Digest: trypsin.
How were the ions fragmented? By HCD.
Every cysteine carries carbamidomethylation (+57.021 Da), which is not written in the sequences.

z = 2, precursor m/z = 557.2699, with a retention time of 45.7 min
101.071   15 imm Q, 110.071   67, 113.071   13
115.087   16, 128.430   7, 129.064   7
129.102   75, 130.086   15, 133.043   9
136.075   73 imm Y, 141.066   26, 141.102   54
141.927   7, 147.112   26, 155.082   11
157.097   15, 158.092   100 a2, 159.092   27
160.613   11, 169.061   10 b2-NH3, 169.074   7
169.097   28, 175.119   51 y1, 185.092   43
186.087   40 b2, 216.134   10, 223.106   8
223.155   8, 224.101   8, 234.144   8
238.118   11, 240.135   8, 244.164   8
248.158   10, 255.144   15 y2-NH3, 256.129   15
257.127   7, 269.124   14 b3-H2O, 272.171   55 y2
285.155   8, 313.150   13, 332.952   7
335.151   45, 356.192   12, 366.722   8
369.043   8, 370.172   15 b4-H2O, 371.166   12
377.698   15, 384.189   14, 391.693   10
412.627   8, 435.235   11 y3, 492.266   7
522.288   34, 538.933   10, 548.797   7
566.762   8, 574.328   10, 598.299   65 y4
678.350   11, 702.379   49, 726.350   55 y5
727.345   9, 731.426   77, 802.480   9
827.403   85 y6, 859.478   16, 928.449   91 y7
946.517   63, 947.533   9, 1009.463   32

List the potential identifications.
NATTQYYPR
Certainty: firm, 99%